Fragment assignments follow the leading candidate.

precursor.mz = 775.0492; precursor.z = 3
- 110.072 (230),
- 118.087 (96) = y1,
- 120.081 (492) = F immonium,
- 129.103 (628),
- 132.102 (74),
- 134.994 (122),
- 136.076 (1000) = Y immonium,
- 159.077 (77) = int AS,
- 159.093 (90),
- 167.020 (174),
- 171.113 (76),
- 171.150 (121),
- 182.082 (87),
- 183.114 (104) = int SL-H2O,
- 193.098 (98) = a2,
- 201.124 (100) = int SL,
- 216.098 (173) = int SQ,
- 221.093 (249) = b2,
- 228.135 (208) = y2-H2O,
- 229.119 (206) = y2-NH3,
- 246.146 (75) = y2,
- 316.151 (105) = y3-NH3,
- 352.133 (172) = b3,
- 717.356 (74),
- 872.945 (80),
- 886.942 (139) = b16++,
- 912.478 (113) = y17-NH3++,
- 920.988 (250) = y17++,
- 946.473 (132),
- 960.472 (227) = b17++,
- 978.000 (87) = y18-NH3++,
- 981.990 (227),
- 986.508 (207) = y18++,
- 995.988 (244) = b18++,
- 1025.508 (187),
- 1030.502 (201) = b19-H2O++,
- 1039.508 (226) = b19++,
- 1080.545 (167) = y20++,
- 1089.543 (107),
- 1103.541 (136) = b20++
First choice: YGMMGSLFRSGSRQTLFASQV
Reliability: strong, 90%
Modified residues: none; Elemental formula: C101H159N29O30S2; Theoretical neutral mass: 2322.1249 Da; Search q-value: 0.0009; Taxon: Homo sapiens; Order taken from the database: G5-L16

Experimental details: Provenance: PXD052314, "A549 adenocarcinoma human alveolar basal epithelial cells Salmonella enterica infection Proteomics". Species in the dataset: Escherichia coli and Homo sapiens. No protease step here; the peptides were measured undigested. MS instrument: Orbitrap Exploris 480 | fragmentation: HCD.